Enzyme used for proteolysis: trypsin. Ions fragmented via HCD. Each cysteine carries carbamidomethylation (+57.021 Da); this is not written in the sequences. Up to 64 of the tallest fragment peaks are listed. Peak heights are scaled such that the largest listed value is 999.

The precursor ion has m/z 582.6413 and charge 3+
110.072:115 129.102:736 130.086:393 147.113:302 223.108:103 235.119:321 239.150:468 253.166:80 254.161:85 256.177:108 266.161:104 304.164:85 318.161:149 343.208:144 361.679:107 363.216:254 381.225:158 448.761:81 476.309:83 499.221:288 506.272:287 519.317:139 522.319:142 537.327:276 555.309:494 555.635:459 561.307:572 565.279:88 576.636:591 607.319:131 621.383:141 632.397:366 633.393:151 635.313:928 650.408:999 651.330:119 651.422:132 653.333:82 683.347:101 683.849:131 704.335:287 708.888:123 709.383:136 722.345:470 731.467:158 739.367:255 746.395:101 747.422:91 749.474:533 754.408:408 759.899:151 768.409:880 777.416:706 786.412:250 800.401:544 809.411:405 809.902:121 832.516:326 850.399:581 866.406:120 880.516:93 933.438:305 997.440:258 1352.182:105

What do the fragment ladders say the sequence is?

The neutral mass calculated from the precursor m/z 582.6413 and charge 3+ is 1744.902 Da.

y ions read from the C-terminal end; the starting point is water plus a proton (19.018):
y1 147.113: +128.095 = K
y3 381.225: +234.112 = maybe A + Y, or F + S, or H + P; order not shown
y4 537.327: +156.102 = R
y5 650.408: +113.081 = L/I
y6 749.474: +99.066 = V
Mass difference, last y ion to MH+: 996.44 = an unresolved gap

Take a proton (1.007) as the start and read the b series from the N-terminus:
b2 256.177: +255.170 = maybe R + V; order not shown
b3 343.208: +87.031 = S
b4 506.272: +163.064 = Y
b5 635.313: +129.041 = E
b6 722.345: +87.032 = S
b7 850.399: +128.054 = Q
b8 997.440: +147.041 = M(+15.99)

That gives <gap 255.170>SYESQM(ox)VLR<gap 234.112>K; these steps do not settle the rest. Any L could be I.

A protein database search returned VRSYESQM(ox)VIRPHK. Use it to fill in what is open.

255.170 = VR (calculated 255.170)
234.112 = PH (calculated 234.112)
The peptide's calculated mass is 1744.904 Da.

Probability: 0.99
Marked peaks: 147.113 [y1], 381.225 [y3], 537.327 [y4], 650.408 [y5], 749.474 [y6], 448.761 [y7(2+)], 256.177 [b2], 343.208 [b3], 506.272 [b4], 635.313 [b5], 318.161 [b5(2+)], 722.345 [b6], 361.679 [b6(2+)], 850.399 [b7], 997.440 [b8], 499.221 [b8(2+)], 683.347 [b11(2+)], 800.401 [b13(2+)], 129.102 [y1-18], 130.086 [y1-17], 266.161 [y2-18], 363.216 [y3-18], 519.317 [y4-18], 633.393 [y5-17], 832.516 [y7-64], 239.150 [b2-17], 704.335 [b6-18], 933.438 [b8-64], 607.319 [a5], 561.307 [prec-64(3+)], 576.636 [prec-18(3+)], 235.119 [internal PH], 254.161 [internal RP], 110.072 [imm H], 683.849 [b11(2+)+i]